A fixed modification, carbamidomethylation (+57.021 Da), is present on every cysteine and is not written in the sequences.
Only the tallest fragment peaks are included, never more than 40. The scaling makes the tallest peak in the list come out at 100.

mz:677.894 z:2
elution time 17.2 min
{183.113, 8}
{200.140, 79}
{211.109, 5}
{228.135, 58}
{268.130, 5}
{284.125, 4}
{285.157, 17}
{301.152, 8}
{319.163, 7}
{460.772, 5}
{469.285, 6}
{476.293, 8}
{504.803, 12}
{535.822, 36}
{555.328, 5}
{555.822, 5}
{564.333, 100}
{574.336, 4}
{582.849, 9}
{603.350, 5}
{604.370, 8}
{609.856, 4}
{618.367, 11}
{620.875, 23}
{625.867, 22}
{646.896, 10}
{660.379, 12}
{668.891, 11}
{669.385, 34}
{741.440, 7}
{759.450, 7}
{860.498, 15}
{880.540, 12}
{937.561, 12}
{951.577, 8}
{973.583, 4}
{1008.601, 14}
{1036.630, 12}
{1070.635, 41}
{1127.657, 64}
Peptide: NLGPITRKGVQAT
P(correct): 0.99
Calculated monoisotopic mass: 1353.7728 Da
Explained intensity: 85%
From protein: Uromodulin (UMOD, P07911)
Location: 600-612
Organism: Homo sapiens
Precursor neutral mass: 1353.773 Da
Stretches of unproven order: none
Ions assigned: 564.333 is y11^2; 200.140 is a2; 1127.657 is y11; 228.135 is b2; 1070.635 is y10; 535.822 is y10^2; 669.385 is p-NH3^2; 620.875 is y12^2; 285.157 is b3; 860.498 is y8; 1036.630 is b10; 937.561 is b9; 880.540 is b8; 618.367 is b12^2; 668.891 is p-H2O^2; 582.849 is b11^2; 301.152 is y3-H2O; 759.450 is y7; 319.163 is y3; 741.440 is y7-H2O; 469.285 is b9^2; 268.130 is b3-NH3; 603.350 is y6; 211.109 is b2-NH3; 555.328 is y11-H2O^2; 555.822 is y11-NH3^2; 460.772 is b9-NH3^2; 609.856 is b12-NH3^2; 973.583 is y9; 574.336 is b11-NH3^2

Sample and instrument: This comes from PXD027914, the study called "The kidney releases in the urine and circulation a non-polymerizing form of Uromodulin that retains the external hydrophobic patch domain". The sample comes from Homo sapiens. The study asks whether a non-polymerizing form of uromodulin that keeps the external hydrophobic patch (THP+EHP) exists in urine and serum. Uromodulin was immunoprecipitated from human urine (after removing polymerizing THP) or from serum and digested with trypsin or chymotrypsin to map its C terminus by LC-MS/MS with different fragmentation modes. Recorded for this sample: method: Orbitrap Fusion Lumos, chymotrypsin digest, EThcD. The digestion used chymotrypsin. Tandem mass spectra were obtained by HCD.